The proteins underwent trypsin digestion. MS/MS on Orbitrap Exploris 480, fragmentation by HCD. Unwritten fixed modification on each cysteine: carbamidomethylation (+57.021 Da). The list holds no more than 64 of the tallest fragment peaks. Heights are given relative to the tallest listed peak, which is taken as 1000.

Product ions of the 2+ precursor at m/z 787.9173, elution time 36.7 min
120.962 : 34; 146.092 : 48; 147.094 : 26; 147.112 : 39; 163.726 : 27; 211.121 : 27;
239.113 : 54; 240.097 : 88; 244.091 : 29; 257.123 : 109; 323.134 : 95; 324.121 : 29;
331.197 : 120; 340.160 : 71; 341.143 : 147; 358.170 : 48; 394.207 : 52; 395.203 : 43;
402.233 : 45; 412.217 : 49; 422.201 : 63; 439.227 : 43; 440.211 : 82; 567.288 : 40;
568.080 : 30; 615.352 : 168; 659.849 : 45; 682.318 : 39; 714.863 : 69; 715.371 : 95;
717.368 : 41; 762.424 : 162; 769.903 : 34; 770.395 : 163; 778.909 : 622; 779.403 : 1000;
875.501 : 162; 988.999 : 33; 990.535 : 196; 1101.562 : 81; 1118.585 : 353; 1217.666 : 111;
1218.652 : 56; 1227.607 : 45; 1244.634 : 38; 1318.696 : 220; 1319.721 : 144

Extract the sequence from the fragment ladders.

The 2+ precursor ion, m/z 787.9173, has neutral mass 1573.820 Da.

y series read C-terminus first; origin at water plus a proton (19.018):
y1 147.112: +128.094 = K
y3 331.197: +184.085 = perhaps P + S (order unknown)
y4 402.233: +71.036 = A
y6 615.352: +213.119 = perhaps G + R, or N + V (order unknown)
y7 762.424: +147.072 = F
y8 875.501: +113.077 = L/I
y9 990.535: +115.034 = D
y10 1118.585: +128.050 = Q
y11 1217.666: +99.081 = V
y12 1318.696: +101.030 = T
The gap from the last y ion to the whole peptide (MH+) is 256.13, which corresponds to a gap consistent with Q + Q

b ions in order from the N-terminus, measured from a proton (1.007):
b2 257.123: +256.116 = a gap consistent with Q + Q
b3 358.170: +101.047 = T
b ion 1244.634: +886.464 = unidentified residues
From the last b ion to the whole peptide (MH+ - H2O): 312.18 = a gap consistent with R + R

These steps get as far as [256.116 Da]TVQDLF[213.119 Da]A[184.085 Da]K, leaving the gaps open. L stands for leucine or isoleucine, which have the same mass.

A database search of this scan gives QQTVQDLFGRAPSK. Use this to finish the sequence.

256.116: QQ, 256.117 by calculation
213.119: GR, 213.123 by calculation
184.085: PS, 184.085 by calculation
The whole peptide comes to 1573.821 Da, against 1573.820 measured.

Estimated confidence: very strong
Peaks accounted for: y1 +K (147.11), y3 +PS (331.20), y4 +A (402.23), y6 +GR (615.35), y7 +F (762.42), y8 +L (875.50), y9 +D (990.54), y10 +Q (1118.59), y11 +V (1217.67), y12 +T (1318.70), y12²⁺ (659.85), b2 +QQ (257.12), b3 +T (358.17), b11 (1244.63), b13²⁺ +PS (714.86), y10-NH3 (1101.56), y13-NH3²⁺ (715.37), b2-H2O (239.11), b2-NH3 (240.10), b3-H2O (340.16), b3-NH3 (341.14), b4-H2O (439.23), b4-NH3 (440.21), b5-H2O (567.29), b6-H2O (682.32), b11-NH3 (1227.61), precursor-H2O²⁺ (778.91), precursor-NH3²⁺ (779.40), int(QD) (244.09)